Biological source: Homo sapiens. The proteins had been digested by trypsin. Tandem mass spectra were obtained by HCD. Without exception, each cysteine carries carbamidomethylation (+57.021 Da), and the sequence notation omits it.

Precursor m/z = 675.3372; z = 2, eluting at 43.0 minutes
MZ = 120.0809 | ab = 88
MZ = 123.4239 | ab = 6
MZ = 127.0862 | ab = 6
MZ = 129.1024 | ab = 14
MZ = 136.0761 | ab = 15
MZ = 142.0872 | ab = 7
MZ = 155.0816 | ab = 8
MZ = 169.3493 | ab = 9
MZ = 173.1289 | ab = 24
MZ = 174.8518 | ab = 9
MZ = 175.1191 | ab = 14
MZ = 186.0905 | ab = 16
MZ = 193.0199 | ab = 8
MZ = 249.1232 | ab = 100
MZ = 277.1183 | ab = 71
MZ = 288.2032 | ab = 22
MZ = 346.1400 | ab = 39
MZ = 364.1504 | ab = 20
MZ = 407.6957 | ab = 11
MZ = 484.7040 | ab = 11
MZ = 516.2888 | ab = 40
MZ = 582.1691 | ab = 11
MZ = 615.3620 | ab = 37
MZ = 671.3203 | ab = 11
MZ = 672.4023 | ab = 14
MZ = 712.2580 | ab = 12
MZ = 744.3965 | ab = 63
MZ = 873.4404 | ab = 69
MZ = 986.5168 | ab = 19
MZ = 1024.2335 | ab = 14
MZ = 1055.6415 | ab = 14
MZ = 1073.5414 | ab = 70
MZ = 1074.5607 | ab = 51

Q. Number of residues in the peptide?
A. Residues: 11.

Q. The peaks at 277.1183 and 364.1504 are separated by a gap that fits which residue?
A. The residue matching the gap of 87.0321 is serine (S), residue mass 87.0320.

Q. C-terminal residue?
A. It is arginine (R).

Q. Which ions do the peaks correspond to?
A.
ion	m/z
y1	175.1191
y2	288.2032
y4	516.2888
y5	615.3620
y6	744.3965
y7	873.4404
y8	986.5168
b2	277.1183
b3	364.1504
b3-H2O	346.1400
a2	249.1232
immonium F	120.0809

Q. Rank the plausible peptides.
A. FESIEQ[Deamidated]VNNLR (secure)

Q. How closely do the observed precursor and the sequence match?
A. The m/z calculates to 675.3384, so the error is -1.8 ppm.